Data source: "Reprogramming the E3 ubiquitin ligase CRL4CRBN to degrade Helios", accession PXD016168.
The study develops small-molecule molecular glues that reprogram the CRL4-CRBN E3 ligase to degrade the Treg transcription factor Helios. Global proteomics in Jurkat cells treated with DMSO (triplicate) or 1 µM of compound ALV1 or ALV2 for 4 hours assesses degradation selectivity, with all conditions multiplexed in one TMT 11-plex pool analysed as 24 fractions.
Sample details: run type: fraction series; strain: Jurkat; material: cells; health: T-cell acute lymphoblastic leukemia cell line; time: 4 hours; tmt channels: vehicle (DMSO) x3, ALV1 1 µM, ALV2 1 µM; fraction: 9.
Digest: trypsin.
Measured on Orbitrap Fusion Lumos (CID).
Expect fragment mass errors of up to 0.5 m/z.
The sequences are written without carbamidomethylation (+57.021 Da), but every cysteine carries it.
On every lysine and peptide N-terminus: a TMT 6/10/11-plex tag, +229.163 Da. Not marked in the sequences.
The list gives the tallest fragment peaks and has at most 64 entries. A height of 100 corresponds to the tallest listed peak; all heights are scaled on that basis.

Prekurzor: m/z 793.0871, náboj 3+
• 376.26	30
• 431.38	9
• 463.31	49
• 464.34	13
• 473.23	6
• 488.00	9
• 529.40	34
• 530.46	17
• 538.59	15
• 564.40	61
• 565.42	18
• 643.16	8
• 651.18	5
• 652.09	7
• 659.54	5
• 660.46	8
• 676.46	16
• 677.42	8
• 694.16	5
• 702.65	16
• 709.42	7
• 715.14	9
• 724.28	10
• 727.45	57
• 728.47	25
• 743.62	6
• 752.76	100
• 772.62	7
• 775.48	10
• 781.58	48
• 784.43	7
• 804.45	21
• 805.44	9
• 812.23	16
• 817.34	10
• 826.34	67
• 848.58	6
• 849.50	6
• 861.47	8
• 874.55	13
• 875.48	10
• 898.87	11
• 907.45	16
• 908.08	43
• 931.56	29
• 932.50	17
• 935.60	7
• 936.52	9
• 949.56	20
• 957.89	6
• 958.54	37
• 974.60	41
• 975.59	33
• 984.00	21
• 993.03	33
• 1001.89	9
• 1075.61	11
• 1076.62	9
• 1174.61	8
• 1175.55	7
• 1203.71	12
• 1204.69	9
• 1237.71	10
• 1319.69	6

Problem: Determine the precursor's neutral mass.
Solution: Using (m/z − 1.00728) × 3, the mass is 2376.239 Da.

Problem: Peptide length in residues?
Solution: The peptide is 17 residues long.

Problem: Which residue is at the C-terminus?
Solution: The residue is lysine (K).

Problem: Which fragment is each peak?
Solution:
mz,ion
376.26,y1
431.38,b6^2+
463.31,y2
464.34,y2 isotope
488.00,b7^2+
529.40,b3
538.59,b8^2+
564.40,y3
565.42,y3 isotope
652.09,y9^2+
676.46,b4
677.42,b4 isotope
702.65,y10^2+
709.42,y4-H2O
715.14,b11-H2O^2+
724.28,b11^2+
727.45,y4
728.47,y4 isotope
743.62,b12-H2O^2+
752.76,b12^2+
804.45,b5
805.44,b5 isotope
826.34,b13^2+
861.47,b6
874.55,y5
907.45,b14^2+
931.56,y6
932.50,y6 isotope
957.89,b15^2+
974.60,b7
975.59,b7 isotope
1001.89,b16^2+
1075.61,b8
1076.62,b8 isotope
1174.61,y8
1175.55,y8 isotope
1203.71,b9
1204.69,b9 isotope

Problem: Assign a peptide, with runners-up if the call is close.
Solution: {"DAIFQGLTQDQGFYTSK": "very strong"}

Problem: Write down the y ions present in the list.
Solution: y1, y2, y3, y4, y5, y6, y8, y9 and y10.